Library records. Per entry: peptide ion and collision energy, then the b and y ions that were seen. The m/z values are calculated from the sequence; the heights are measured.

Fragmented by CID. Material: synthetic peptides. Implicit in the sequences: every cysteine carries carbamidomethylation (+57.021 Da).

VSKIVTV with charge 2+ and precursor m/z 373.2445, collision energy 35
118.086,220 y1
187.108,360 b2
219.134,589 y2
315.203,300 b3
318.202,60 y3
323.710,220 y6²⁺
428.287,120 b4
431.286,50 y4
527.355,609 b5
559.381,959 y5
628.403,999 b6
646.413,989 y6

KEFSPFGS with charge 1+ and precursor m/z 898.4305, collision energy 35
258.145,30 b2
310.140,120 y3
405.213,150 b3
407.193,999 y4
492.245,639 b4
494.225,579 y5
589.298,130 b5
641.293,170 y6
736.366,509 b6
770.336,100 y7
793.388,519 b7

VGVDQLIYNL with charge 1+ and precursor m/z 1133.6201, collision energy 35
371.193,40 b4
409.208,60 y3
499.251,50 b5
522.292,20 y4
612.335,230 b6
635.376,100 y5
725.419,999 b7
763.435,70 y6
878.462,20 y7
888.483,659 b8
977.530,20 y8
1002.525,799 b9
1034.552,10 y9

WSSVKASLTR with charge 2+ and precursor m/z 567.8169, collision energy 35
175.119,30 y1
274.119,110 b2
276.167,40 y2
338.211,110 y6²⁺
361.151,50 b3
387.745,40 y7²⁺
389.251,60 y3
431.261,619 y8²⁺
460.219,40 b4
474.777,559 y9²⁺
476.283,400 y4
480.761,20 b9²⁺
547.320,999 y5
588.314,30 b5
659.351,80 b6
675.415,779 y6
746.383,20 b7
774.483,270 y7
859.467,40 b8
861.515,390 y8
948.547,100 y9
960.515,90 b9

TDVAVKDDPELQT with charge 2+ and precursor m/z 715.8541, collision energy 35
217.082,10 b2
248.124,70 y2
316.150,140 b3
361.208,30 y3
387.187,90 b4
471.232,20 b9²⁺
473.230,20 y8²⁺
486.256,250 b5
490.251,20 y4
535.754,40 b10²⁺
558.283,10 y10²⁺
587.304,230 y5
592.296,280 b11²⁺
607.817,90 y11²⁺
614.351,60 b6
656.325,999 b12²⁺
665.330,50 y12²⁺
702.330,30 y6
729.378,30 b7
817.357,30 y7
844.405,310 b8
941.457,20 b9
945.452,230 y8
1044.521,90 y9
1070.500,160 b10
1115.558,80 y10
1183.584,460 b11
1214.626,20 y11

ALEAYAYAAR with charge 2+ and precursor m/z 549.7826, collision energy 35
175.119,70 y1
185.128,230 b2
246.156,240 y2
276.150,10 y5²⁺
314.171,270 b3
317.193,410 y3
357.682,60 y6²⁺
385.208,380 b4
393.201,20 y7²⁺
457.722,230 y8²⁺
480.257,769 y4
514.264,80 y9²⁺
619.309,519 b6
714.357,999 y6
782.372,250 b7
785.394,719 y7
853.409,260 b8
914.437,679 y8
924.446,110 b9